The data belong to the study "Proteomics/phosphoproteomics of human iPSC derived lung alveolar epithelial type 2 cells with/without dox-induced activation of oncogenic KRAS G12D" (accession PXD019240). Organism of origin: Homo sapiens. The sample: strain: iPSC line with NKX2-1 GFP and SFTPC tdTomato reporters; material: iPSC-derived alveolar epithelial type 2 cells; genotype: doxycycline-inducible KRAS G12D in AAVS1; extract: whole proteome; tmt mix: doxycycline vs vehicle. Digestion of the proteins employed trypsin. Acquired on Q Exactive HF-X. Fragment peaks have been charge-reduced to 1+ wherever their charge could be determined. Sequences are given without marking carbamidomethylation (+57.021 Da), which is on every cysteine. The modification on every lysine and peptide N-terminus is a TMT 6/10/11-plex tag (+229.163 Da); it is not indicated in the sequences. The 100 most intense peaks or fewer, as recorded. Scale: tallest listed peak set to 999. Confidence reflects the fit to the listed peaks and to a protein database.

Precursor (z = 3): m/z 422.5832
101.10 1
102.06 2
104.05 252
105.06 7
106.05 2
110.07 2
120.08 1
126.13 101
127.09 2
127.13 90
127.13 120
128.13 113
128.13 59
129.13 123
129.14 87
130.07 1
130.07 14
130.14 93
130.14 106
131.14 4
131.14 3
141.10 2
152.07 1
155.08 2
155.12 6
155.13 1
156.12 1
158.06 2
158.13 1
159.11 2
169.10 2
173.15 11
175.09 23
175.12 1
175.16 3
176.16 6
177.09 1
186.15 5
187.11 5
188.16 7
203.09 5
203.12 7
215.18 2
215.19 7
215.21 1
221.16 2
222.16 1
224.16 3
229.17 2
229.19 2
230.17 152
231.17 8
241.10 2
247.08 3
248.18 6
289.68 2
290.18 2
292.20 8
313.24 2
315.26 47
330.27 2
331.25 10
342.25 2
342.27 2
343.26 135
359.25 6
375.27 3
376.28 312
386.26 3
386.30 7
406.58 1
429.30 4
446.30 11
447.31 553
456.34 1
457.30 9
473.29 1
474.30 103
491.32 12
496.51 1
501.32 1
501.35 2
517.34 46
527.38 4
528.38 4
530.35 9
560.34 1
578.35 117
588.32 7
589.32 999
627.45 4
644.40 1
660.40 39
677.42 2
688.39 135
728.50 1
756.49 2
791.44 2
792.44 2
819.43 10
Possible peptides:
* LMDVMAK (confidence 99%)
Theoretical neutral mass: 1264.7289 Da
Mass error: -0.9 ppm
Explained intensity: 94%
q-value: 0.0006
Protein: Splicing factor 3A subunit 3 (SF3A3, Q12874)
Protein positions: 18-24
Protein's organism: Homo sapiens
Precursor neutral mass: 1264.728 Da
Fragment ions:
b3: 589.32
y2: 447.31
y1: 376.28
Imm-M: 104.05
tag ion: 230.17
b4: 688.39
b1: 343.26
reporter ion: 129.13
reporter ion: 127.13
y3: 578.35
reporter ion: 128.13
reporter ion: 130.14
b2: 474.30
reporter ion: 126.13
reporter ion: 130.14
reporter ion: 127.13
reporter ion: 129.14
reporter ion: 128.13
a1: 315.26
y4-17: 660.40
internal MA-28: 175.09
a2: 446.30
b5: 819.43
tag ion iso1: 231.17
Imm-M iso1: 105.06
y1-17: 359.25
internal MA: 203.09
reporter ion: 131.14
y2-18: 429.30
reporter ion: 131.14
internal MD: 247.08
y2^2: 224.16
y5: 792.44
y4: 677.42
a5: 791.44
y3^2: 289.68
y3-18: 560.34